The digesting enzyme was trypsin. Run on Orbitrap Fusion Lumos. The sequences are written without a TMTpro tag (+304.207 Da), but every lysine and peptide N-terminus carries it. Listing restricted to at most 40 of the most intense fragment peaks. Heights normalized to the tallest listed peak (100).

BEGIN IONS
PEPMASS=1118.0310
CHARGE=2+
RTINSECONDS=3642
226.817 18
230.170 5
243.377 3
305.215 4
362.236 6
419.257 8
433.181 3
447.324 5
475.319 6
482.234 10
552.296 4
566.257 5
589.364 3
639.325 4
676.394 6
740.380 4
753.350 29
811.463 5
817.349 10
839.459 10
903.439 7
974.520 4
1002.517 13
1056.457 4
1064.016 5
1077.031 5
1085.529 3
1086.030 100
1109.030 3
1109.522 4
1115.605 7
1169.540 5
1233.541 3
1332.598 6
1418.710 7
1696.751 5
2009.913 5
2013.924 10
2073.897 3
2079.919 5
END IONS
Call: GINSYYLTSDGSTM[Oxidation]SYR (99%)
Matched intensity: 70%
Cleavages seen: 8 of 16
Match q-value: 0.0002
Neutral mass: 2234.047 Da
Order taken from the database: T8-D10, G11-R17
Interpreted peaks:
- 305.215: intact tag
- 362.236: b1+
- 447.324: a2+
- 475.319: b2+
- 589.364: b3+
- 676.394: b4+
- 753.350: y7-CH4SO+
- 811.463: a5+
- 817.349: y7+
- 839.459: b5+
- 974.520: a6+
- 1002.517: b6+
- 1056.457: y10-CH4SO+
- 1086.030: p-CH4SO++
- 1109.030: p-H2O++
- 1109.522: p-NH3++
- 1115.605: b7+
- 1169.540: y11-CH4SO+
- 1233.541: y11+
- 1332.598: y12-CH4SO+
- 1418.710: b10+
- 1696.751: y15-CH4SO+